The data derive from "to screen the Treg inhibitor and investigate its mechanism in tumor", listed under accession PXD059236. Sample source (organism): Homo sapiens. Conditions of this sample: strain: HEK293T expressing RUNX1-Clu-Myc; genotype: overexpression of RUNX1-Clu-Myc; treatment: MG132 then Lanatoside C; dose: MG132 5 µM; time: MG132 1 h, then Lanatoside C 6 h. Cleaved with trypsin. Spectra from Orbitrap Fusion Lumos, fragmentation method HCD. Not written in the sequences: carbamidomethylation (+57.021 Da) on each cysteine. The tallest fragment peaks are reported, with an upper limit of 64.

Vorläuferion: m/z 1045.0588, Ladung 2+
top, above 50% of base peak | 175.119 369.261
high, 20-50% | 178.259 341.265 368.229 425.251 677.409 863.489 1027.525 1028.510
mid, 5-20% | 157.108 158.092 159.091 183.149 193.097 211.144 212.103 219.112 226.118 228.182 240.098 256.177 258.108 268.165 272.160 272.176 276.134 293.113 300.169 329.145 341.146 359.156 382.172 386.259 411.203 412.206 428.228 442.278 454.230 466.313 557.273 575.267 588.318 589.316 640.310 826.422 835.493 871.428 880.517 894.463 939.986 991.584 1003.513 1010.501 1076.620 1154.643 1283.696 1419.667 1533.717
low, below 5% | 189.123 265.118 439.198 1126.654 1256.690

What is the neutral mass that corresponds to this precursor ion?
2088.103 Da, from (m/z − 1.00728) × 2.

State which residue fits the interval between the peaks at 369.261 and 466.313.
The separation is 97.052, consistent with proline (P) at residue mass 97.053.

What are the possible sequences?
RVLPPNWKYESSTASALVA
Reliability: 99%

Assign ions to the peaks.
| m/z | ion |
|---|---|
| 159.091 | immonium W |
| 189.123 | y(2) |
| 228.182 | a(2) |
| 256.177 | b(2) |
| 272.160 | int(SAL) |
| 341.265 | a(3) |
| 369.261 | b(3) |
| 466.313 | b(4) |
| 677.409 | b(6) |
| 835.493 | a(7) |
| 863.489 | b(7) |
| 894.463 | b(16)^2 |
| 991.584 | b(8) |
| 1126.654 | a(9) |
| 1154.643 | b(9) |
| 1283.696 | b(10) |

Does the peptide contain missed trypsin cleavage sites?
Missed after R1 and K8; count 2.

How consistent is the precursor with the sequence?
The calculated m/z equals 1045.0575; accordingly, the error equals +1.3 ppm.

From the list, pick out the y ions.
y2.

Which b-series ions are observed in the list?
b2, b3, b4, b6, b7, b8, b9, b10 and b16.